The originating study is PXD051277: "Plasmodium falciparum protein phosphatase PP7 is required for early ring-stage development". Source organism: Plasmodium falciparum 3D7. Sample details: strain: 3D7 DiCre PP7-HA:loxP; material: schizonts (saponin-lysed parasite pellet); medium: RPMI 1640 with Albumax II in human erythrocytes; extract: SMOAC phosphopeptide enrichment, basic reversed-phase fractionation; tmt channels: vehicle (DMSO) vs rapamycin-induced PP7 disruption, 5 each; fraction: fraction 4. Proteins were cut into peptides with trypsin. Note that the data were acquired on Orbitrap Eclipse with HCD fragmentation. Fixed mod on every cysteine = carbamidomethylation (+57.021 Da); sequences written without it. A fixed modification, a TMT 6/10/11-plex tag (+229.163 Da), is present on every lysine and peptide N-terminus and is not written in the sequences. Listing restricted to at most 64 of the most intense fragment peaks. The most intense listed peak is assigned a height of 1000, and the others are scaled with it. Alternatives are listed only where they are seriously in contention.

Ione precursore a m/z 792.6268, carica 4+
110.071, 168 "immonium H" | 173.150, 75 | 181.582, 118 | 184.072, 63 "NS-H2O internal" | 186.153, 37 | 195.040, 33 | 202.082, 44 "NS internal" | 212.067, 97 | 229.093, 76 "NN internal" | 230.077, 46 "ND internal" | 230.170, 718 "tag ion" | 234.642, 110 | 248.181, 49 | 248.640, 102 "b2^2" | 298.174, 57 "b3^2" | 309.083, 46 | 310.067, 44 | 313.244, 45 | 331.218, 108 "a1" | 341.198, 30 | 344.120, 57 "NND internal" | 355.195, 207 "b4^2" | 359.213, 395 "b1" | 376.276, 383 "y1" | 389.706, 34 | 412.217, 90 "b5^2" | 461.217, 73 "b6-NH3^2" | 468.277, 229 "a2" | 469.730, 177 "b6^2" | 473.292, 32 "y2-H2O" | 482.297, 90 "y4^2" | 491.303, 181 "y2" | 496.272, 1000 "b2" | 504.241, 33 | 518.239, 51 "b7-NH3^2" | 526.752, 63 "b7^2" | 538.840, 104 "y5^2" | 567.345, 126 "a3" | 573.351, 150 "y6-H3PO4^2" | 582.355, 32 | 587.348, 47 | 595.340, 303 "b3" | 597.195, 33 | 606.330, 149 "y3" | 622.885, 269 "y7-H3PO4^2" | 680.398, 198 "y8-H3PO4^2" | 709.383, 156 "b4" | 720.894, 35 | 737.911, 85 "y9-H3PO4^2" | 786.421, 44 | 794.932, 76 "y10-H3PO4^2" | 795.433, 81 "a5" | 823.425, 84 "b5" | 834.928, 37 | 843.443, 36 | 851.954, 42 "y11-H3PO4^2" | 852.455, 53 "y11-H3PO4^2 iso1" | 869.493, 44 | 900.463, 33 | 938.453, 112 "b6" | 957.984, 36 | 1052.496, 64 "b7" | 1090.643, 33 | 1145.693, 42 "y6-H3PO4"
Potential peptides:
1) EHVNNDNSNNNNDDVS(+79.97)LKDDK: confident
PTMs: phosphorylation on S16; Calculated mass: 3166.4773 Da; Explained intensity: 85%; Source protein: Translation initiation factor SUI1, putative (PF3D7_0813600, Q8IAX2); Protein positions: 97-117; Order not fixed by the main ion series: S8-S16